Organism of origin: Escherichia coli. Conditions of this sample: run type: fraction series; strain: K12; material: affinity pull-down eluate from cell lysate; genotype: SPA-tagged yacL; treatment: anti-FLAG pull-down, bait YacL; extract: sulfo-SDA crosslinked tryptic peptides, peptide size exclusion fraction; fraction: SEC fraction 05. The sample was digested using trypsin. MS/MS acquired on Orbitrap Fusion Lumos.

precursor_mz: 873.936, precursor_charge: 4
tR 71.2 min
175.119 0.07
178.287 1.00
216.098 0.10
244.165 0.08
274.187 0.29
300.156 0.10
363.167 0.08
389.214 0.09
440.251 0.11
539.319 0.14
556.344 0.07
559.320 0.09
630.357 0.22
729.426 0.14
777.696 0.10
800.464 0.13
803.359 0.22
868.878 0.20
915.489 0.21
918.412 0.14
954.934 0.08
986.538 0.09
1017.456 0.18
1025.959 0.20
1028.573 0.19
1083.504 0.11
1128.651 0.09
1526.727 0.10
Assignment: VDWPAHSAMSSHDALMVASGITTVLDAVAIGDVR
Conf.: high, 90%
Calculated mass: 3491.7177 Da
Explained intensity: 52%
Species: Escherichia coli
Peaks accounted for:
175.119 0.07 y1
178.287 1.00 unknown
216.098 0.10 ASG internal
244.165 0.08 unknown
274.187 0.29 y2
300.156 0.10 DAL internal
363.167 0.08 unknown
389.214 0.09 y3
440.251 0.11 unknown
539.319 0.14 unknown
556.344 0.07 unknown
559.320 0.09 y5
630.357 0.22 y6
729.426 0.14 y7
777.696 0.10 unknown
800.464 0.13 y8
803.359 0.22 b15^2
868.878 0.20 b16^2
915.489 0.21 y9
918.412 0.14 b17^2
954.934 0.08 unknown
986.538 0.09 unknown
1017.456 0.18 unknown
1025.959 0.20 b20^2
1028.573 0.19 y10
1083.504 0.11 unknown
1128.651 0.09 unknown
1526.727 0.10 unknown